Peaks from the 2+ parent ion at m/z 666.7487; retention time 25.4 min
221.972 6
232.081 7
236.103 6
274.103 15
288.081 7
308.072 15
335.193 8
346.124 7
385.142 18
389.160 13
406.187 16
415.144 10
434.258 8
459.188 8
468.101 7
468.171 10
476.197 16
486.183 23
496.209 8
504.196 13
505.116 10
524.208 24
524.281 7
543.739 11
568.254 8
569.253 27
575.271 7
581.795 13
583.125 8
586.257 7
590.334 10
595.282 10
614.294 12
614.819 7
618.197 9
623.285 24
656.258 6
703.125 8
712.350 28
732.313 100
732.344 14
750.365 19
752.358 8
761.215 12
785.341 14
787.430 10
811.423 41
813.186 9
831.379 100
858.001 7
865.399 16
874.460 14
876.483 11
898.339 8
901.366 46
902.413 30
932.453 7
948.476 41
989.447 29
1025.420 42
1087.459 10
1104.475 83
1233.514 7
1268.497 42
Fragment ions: y5 (590.334), y6 +C[Carbamidomethyl] (750.365), y7 +D (865.399), y8 +C[Carbamidomethyl] (1025.420), b2 +M[Oxidation]C[Carbamidomethyl] (308.072), b3 +C[Carbamidomethyl] (468.101), b4 +D (583.125)
Putative IDs:
1) M[Oxidation]C[Carbamidomethyl]C[Carbamidomethyl]DC[Carbamidomethyl]C[Carbamidomethyl]LLGK, fairly high
Modifications: oxidation on M1, carbamidomethylation on C2, carbamidomethylation on C3, carbamidomethylation on C5 and carbamidomethylation on C6; Monoisotopic mass: 1331.4801 Da; Error: +2.1 ppm; Explained intensity: 10%; Neutral mass: 1331.483 Da; Order taken from the database: M1-C2, C6-K10

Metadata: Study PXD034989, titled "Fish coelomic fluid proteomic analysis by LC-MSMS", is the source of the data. Digestion protease: trypsin. The experiment used timsTOF Pro as its mass spectrometer.